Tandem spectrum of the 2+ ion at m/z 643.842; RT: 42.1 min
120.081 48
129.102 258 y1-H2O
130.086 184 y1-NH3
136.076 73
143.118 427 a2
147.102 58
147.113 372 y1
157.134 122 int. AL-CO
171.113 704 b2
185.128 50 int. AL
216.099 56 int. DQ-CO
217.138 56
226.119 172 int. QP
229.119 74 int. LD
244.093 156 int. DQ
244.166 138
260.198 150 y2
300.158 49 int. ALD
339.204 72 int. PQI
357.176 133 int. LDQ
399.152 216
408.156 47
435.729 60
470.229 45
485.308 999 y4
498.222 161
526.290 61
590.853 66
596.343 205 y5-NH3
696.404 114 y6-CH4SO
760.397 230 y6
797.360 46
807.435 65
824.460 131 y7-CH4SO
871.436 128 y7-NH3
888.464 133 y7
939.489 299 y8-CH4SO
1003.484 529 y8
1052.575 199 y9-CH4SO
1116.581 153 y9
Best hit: VALDQM(ox)QPQIK 99%
Mods: oxidation on M6 | Formula: C55H95N15O18S | Theoretical neutral mass: 1285.6700 Da | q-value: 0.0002 | Protein: Glycosyltransferase (LOC101244316, A0A3Q7I495) | Neutral mass: 1285.669 Da | Order taken from the database: V1-A2, M6-Q7, P8-Q9

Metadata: Source organism: Solanum lycopersicum. Sample conditions: strain: Micro-Tom; material: stamens from 10 mm floral buds. Peptides were generated by digestion with trypsin. Data were collected on Q Exactive.